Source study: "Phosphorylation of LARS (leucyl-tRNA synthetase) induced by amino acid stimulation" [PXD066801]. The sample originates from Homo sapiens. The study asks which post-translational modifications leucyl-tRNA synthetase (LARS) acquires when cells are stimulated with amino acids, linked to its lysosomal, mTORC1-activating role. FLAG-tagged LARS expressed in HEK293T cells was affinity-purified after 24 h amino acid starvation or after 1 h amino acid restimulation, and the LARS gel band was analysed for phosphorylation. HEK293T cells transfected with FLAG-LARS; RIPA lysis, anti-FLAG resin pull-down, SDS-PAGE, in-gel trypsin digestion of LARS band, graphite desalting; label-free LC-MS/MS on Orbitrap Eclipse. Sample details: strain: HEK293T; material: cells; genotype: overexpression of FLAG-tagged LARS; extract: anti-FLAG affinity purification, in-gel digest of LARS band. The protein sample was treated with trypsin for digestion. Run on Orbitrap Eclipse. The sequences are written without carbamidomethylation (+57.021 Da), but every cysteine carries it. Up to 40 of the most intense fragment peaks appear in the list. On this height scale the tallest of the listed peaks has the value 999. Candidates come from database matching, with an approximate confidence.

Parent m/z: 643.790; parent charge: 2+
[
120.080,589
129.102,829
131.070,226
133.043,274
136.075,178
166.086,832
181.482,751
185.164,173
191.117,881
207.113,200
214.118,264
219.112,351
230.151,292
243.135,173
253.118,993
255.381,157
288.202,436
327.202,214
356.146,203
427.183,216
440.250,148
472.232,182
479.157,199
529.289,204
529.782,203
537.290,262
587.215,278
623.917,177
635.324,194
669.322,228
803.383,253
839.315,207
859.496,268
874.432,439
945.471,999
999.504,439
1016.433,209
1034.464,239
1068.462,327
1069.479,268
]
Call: AFTKPEEACSF
Match probability: 99%
Mods: only the fixed ones
Calculated monoisotopic mass: 1285.5649 Da
Matched intensity: 47%
Bonds covered: 6 of 10
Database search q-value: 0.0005
Source protein: Trifunctional purine biosynthetic protein adenosine-3 (GART, P22102)
Position in protein: 126-136
Specificity: one end was not made by the enzyme
Residues whose order the peaks leave open: A1-F2, T3-K4, P5-E7
What each peak is:
[
120.080,589 Imm-F
129.102,829 none
131.070,226 none
133.043,274 Imm-C(cam)
136.075,178 none
166.086,832 y1
181.482,751 none
185.164,173 none
191.117,881 a2
207.113,200 none
214.118,264 none
219.112,351 b2
230.151,292 none
243.135,173 none
253.118,993 y2
255.381,157 none
288.202,436 none
327.202,214 internal TKP
356.146,203 internal PEE
427.183,216 internal PEEA
440.250,148 none
472.232,182 none
479.157,199 none
529.289,204 none
529.782,203 none
537.290,262 none
587.215,278 internal PEEAC
623.917,177 none
635.324,194 none
669.322,228 none
803.383,253 b7
839.315,207 y7
859.496,268 none
874.432,439 b8
945.471,999 none
999.504,439 none
1016.433,209 b9-H2O
1034.464,239 b9
1068.462,327 y9
1069.479,268 none
]